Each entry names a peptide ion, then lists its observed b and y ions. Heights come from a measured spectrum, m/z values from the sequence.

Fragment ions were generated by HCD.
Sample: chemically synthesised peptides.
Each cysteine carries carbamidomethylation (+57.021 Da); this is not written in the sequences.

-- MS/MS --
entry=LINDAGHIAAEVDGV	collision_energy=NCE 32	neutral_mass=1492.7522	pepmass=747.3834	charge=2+
118.0863: 0.37 <y1>
175.1077: 0.70 <y2>
227.1754: 0.54 <b2>
290.1347: 0.45 <y3>
341.2183: 0.09 <b3>
361.1850: 0.02 <b7^2+>
389.2031: 0.11 <y4>
417.7271: 0.03 <b8^2+>
453.2456: 0.06 <b9^2+>
456.2453: 0.09 <b4>
488.7642: 0.08 <b10^2+>
518.2457: 0.02 <y5>
527.2824: 0.03 <b5>
553.2855: 0.14 <b11^2+>
584.3038: 0.03 <b6>
589.2828: 0.02 <y6>
660.3199: 0.03 <y7>
721.3628: 0.71 <b7>
773.4039: 0.02 <y8>
834.4468: 0.60 <b8>
905.4839: 0.52 <b9>
910.4629: 0.02 <y9>
967.4843: 0.04 <y10>
976.5211: 0.47 <b10>
1038.5215: 0.04 <y11>
1105.5636: 1.00 <b11>
1153.5483: 0.04 <y12>
1204.6321: 0.24 <b12>
1267.5913: 0.17 <y13>
1319.6591: 0.13 <b13>
1376.6804: 0.07 <b14>
1380.6754: 0.02 <y14>

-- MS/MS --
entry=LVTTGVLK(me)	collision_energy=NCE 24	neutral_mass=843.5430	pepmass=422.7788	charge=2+
161.1284: 0.01 <y1>
213.1598: 0.26 <b2>
274.2125: 0.01 <y2>
314.2074: 0.02 <b3>
316.7025: 0.02 <y6^2+>
430.3024: 0.05 <y4>
531.3501: 0.08 <y5>
632.3978: 1.00 <y6>
731.4662: 0.08 <y7>

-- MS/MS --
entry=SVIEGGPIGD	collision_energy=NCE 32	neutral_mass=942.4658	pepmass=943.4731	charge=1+
187.1077: 0.21 <b2>
300.1918: 0.17 <b3>
401.2031: 1.00 <y4>
429.2344: 0.08 <b4>
458.2245: 0.33 <y5>
515.2460: 0.16 <y6>
543.2773: 0.08 <b6>
640.3301: 0.09 <b7>
644.2886: 0.12 <y7>

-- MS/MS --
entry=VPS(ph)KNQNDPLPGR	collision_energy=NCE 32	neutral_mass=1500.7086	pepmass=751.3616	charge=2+
175.1190: 0.06 <y1>
197.1284: 0.04 <b2>
232.1404: 0.03 <y2>
329.1932: 0.31 <y3>
539.3300: 1.00 <y5>
569.8018: 0.10 <y10^2+>
654.3569: 0.04 <y6>
768.3999: 0.07 <y7>
896.4584: 0.18 <y8>
963.3931: 0.05 <b8>
1010.5014: 0.21 <y9>
1138.5963: 0.04 <y10>
1305.5947: 0.02 <y11>

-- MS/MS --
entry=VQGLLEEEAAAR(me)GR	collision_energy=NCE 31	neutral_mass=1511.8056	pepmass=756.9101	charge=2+
175.1190: 0.24 <y1>
228.1343: 0.79 <b2>
232.1404: 0.27 <y2>
285.1557: 1.00 <b3>
398.2398: 0.63 <b4>
437.2305: 0.74 <y8^2+>
614.8359: 0.21 <y11^2+>
615.3685: 0.36 <y6>
643.3466: 0.81 <y12^2+>
707.3759: 0.20 <y13^2+>
744.4111: 0.21 <y7>
1002.4963: 0.26 <y9>
1115.5803: 0.34 <y10>

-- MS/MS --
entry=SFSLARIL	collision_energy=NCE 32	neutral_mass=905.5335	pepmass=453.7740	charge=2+
132.1019: 0.01 <y1>
235.1077: 0.14 <b2>
245.1860: 0.02 <y2>
322.1397: 0.04 <b3>
401.2871: 0.03 <y3>
472.3242: 0.25 <y4>
585.4083: 0.18 <y5>
662.3621: 0.02 <b6>
672.4403: 1.00 <y6>

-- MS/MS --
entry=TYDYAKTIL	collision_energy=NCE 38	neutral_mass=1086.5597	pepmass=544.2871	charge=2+
132.1019: 0.65 <y1>
245.1860: 0.19 <y2>
265.1183: 1.00 <b2>
380.1452: 0.82 <b3>
474.3286: 0.48 <y4>
545.3657: 0.28 <y5>
614.2457: 0.12 <b5>
708.4291: 0.11 <y6>
742.3406: 0.09 <b6>
823.4560: 0.19 <y7>
843.3883: 0.42 <b7>

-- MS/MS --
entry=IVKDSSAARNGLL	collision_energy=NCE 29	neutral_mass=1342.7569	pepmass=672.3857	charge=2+
132.1019: 0.02 <y1>
213.1598: 0.12 <b2>
456.2816: 0.10 <b4>
543.3137: 0.02 <b5>
550.2964: 0.08 <b11^2+>
566.3094: 1.00 <y11^2+>
572.3515: 0.02 <y5>
606.8384: 0.22 <b12^2+>
615.8437: 0.25 <y12^2+>
643.3886: 0.08 <y6>
714.4257: 0.08 <y7>
801.4577: 0.10 <y8>
888.4897: 0.27 <y9>
1003.5167: 0.50 <y10>
1131.6117: 0.30 <y11>

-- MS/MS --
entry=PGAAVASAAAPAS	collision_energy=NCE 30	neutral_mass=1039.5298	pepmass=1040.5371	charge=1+
226.1186: 0.33 <b3>
274.1397: 0.31 <y3>
297.1557: 0.95 <b4>
345.1768: 0.10 <y4>
396.2242: 0.93 <b5>
467.2613: 0.82 <b6>
554.2933: 0.32 <b7>
625.3304: 0.54 <b8>
696.3675: 1.00 <b9>
767.4046: 0.72 <b10>
864.4574: 0.05 <b11>
935.4945: 0.06 <b12>

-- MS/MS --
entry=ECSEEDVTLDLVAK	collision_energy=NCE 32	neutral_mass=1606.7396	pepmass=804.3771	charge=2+
147.1128: 0.24 <y1>
218.1499: 0.60 <y2>
290.0805: 0.42 <b2>
317.2183: 0.32 <y3>
377.1125: 0.15 <b3>
430.3024: 0.36 <y4>
545.3293: 0.29 <y5>
658.4134: 0.35 <y6>
759.4611: 1.00 <y7>
858.5295: 0.37 <y8>
973.5565: 0.64 <y9>
1102.5990: 0.53 <y10>
1231.6416: 0.18 <y11>
1318.6737: 0.68 <y12>

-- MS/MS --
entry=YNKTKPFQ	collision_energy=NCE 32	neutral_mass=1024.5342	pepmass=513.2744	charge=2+
147.0764: 0.61 <y1>
278.1135: 0.21 <b2>
294.1448: 0.12 <y2>
374.7213: 0.13 <y6^2+>
391.1976: 1.00 <y3>
406.2085: 0.14 <b3>
431.7427: 0.50 <y7^2+>
507.2562: 0.15 <b4>
519.2925: 0.29 <y4>
620.3402: 0.69 <y5>
748.4352: 0.81 <y6>
862.4781: 0.30 <y7>
879.4723: 0.12 <b7>